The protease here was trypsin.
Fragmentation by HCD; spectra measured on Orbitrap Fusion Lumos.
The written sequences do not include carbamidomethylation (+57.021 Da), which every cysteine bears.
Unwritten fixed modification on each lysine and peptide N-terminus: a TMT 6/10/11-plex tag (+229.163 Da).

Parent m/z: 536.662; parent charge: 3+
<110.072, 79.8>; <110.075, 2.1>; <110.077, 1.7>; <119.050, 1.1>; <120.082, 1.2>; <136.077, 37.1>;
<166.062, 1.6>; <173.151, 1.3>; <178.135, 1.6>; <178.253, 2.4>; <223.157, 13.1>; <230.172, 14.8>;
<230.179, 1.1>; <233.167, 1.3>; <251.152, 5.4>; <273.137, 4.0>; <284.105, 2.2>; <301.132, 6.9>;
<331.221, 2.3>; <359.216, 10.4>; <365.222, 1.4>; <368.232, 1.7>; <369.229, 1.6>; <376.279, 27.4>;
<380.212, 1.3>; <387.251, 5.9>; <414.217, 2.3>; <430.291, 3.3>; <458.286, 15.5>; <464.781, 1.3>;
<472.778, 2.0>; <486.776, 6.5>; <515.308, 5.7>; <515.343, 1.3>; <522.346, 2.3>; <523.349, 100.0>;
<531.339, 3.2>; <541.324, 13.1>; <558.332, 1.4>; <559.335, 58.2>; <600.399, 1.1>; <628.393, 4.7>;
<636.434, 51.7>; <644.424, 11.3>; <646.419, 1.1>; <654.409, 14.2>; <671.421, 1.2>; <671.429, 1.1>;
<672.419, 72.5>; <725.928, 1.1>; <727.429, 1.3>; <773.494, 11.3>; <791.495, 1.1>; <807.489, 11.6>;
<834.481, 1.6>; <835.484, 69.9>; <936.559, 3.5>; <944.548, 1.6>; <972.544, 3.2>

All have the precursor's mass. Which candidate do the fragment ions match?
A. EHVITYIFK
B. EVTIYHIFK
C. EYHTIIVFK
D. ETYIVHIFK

EVTIYHIFK, choice B.

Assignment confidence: 99%
What each peak is: 376.279 [y1 +K], 523.349 [y2 +F], 636.434 [y3 +I], 773.494 [y4 +H], 387.251 [y4++], 936.559 [y5 +Y], 359.216 [b1 +E], 458.286 [b2 +V], 559.335 [b3 +T], 672.419 [b4 +I], 835.484 [b5 +Y], 972.544 [b6 +H], 486.776 [b6++], 541.324 [b3-H2O], 654.409 [b4-H2O], 331.221 [a1], 430.291 [a2], 531.339 [a3], 644.424 [a4], 807.489 [a5], 944.548 [a6], 223.157 [HI-CO internal], 251.152 [HI internal], 273.137 [YH-CO internal], 301.132 [YH internal], 414.217 [IYH internal], 110.072 [imm. H], 120.082 [imm. F], 136.077 [imm. Y], 230.172 [tag ion]